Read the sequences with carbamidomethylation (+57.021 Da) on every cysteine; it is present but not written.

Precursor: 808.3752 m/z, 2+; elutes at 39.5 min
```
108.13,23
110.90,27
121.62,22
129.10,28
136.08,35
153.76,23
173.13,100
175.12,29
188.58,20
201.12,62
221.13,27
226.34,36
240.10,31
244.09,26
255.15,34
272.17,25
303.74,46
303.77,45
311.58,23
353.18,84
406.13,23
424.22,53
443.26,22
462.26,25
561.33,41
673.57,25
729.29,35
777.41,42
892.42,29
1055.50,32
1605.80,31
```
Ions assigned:
mz,ion
175.12,y1
462.26,y4
561.33,y5
777.41,y7
1055.50,y9
201.12,b2
173.13,a2
136.08,imm(Y)
Best match: SLADSSYDSEVSSIR, probability 99%
Modified residues: none | Monoisotopic mass: 1614.7373 Da | Intensity explained: 33% | Backbone bonds with an ion: 6 of 14 | Taxon: Drosophila melanogaster | Observed mass: 1614.736 Da

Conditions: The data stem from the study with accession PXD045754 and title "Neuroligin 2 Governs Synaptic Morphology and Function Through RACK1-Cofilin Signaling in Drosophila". Sample source (organism): Drosophila melanogaster. Sample details: extract: affinity pull-down. Protein cleavage by trypsin. Acquired on Q Exactive with HCD.